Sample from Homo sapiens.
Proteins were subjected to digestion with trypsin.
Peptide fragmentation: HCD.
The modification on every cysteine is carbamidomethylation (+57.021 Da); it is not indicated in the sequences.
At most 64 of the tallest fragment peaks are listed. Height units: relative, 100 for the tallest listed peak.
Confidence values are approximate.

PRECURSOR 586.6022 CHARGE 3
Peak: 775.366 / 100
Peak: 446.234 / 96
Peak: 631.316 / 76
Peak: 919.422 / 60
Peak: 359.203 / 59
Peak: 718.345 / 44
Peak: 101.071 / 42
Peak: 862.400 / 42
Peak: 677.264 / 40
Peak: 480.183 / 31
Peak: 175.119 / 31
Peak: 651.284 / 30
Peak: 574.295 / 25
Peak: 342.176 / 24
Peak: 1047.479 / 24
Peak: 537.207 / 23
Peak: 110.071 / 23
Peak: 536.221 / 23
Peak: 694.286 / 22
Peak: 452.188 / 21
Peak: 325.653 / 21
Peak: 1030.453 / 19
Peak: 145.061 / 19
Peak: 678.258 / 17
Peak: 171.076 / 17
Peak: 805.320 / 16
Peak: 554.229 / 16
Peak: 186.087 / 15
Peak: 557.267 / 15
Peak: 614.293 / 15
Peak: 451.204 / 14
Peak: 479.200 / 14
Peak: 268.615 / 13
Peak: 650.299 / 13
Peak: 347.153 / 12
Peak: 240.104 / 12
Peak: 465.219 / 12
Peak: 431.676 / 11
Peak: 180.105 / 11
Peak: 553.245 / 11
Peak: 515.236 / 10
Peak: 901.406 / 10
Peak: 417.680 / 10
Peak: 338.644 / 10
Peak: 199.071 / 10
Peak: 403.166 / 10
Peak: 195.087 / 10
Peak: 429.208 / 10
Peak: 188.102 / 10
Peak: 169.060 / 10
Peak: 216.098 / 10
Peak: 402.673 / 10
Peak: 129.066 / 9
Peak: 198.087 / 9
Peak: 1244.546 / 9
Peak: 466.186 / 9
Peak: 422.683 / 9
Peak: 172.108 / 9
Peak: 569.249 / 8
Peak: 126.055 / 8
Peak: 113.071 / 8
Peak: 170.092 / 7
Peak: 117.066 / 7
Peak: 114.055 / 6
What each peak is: y8 775.366, y4 446.234, y6 631.316, y10 919.422, y3 359.203, y7 718.345, a1 101.071, y9 862.400, b5-NH3 480.183, y1 175.119, y5 574.295, y3-NH3 342.176, y11 1047.479, b6-NH3 537.207, immonium H 110.071, b6-H2O 536.221, b7-NH3 694.286, y11-NH3 1030.453, internal SG 145.061, b6 554.229, internal QG 186.087, y5-NH3 557.267, y6-NH3 614.293, y10-H2O^2 451.204, b5-H2O 479.200, b6-H2O^2 268.615, b7-H2O^2 347.153, b5-H2O^2 240.104, y3^2 180.105, y11-H2O^2 515.236, y10-H2O 901.406, b2-NH3 199.071, internal GH 195.087, y4-NH3 429.208, a2 188.102, b2 216.098, b2-H2O 198.087, y13-NH3 1244.546, internal SG-CO 117.066
Ranked matches:
1. QSSGHGR(cit)QGSGSGQSPSR - 0.99
Formula: C66H108N28O29
Share of listed intensity explained: 76%
Protein match: Hornerin (HRNR, Q86YZ3)
Protein's organism: Homo sapiens